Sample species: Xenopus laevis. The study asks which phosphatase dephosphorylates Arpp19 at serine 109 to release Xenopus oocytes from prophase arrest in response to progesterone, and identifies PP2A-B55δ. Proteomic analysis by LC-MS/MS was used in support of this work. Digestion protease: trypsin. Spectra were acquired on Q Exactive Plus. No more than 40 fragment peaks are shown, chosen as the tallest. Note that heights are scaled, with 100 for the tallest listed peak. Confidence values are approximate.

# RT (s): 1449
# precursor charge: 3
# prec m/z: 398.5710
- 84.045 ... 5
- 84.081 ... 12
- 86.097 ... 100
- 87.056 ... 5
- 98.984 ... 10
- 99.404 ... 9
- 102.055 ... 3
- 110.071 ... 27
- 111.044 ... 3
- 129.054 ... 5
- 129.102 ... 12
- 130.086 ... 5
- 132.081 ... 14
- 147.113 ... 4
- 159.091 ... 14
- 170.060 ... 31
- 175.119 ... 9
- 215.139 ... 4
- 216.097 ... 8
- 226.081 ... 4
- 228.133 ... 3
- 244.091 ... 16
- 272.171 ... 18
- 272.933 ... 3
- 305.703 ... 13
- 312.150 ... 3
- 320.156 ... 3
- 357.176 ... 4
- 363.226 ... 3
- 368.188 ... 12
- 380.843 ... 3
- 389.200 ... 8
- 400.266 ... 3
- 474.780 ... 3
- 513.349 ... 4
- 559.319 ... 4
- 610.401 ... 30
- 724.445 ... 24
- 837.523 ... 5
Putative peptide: INEINPLKPR
Confidence: 99%
Also possible: none
Calculated mass: 1192.6928 Da; Precursor error: -1.4 ppm; Backbone bonds with an ion: 8 of 9; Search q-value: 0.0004; Measured neutral mass: 1192.691 Da
Peak identities: y1 at 175.119, y2 at 272.171, y3 at 400.266, y4 at 513.349, y5 at 610.401, y5^2 at 305.703, y6 at 724.445, y7 at 837.523, b2 at 228.133, b3 at 357.176, y8-H2O^2 at 474.780, internal-NE-CO at 216.097, internal-NE-H2O at 226.081, internal-NE at 244.091, Imm-E-H2O at 84.045, Imm-K-NH3 at 84.081, Imm-L/I at 86.097, Imm-N at 87.056, Imm-E at 102.055